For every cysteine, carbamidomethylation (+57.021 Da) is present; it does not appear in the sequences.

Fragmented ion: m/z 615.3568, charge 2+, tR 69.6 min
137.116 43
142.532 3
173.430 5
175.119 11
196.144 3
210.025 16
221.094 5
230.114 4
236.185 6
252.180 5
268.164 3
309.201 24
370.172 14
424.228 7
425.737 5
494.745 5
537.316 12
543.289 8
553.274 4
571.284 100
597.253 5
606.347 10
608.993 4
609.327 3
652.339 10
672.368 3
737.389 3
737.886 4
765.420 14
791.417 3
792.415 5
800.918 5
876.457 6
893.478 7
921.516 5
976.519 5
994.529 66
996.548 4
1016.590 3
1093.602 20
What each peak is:
ion	m/z
y2 +PK(+8.01)	252.180
y3 +G	309.201
y4 +D	424.228
y5 +L	537.316
y6 +D	652.339
y7 +L	765.420
y8 +Q	893.478
y9 +T	994.529
y10 +V	1093.602
b2 +K(+8.01)V	236.185
b8	921.516
y1-H2O	137.116
y8-NH3	876.457
y9-H2O	976.519
parent-H2O(2+)	606.347
int(TQ)	230.114
Ranked matches:
* K(+8.01)VTQLDLDGPK(+8.01) [99%]
Formula: C41[13C]12H92N10[15N]4O18
Calculated mass: 1228.6998 Da
Precursor error: -0.6 ppm
Explained intensity: 52%
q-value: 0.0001
Source protein: 28 kDa heat- and acid-stable phosphoprotein (PDAP1, Q13442)
Order not shown by the fragments: P10-K11

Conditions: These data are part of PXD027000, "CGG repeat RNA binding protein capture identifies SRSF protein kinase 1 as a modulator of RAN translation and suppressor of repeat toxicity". organism=Homo sapiens. Sample details: strain: HEK293T; material: cells; extract: FLAG pull-down of PP7-tagged RNA. Protease: trypsin. MS2 spectra: HCD, acquired on Orbitrap Fusion.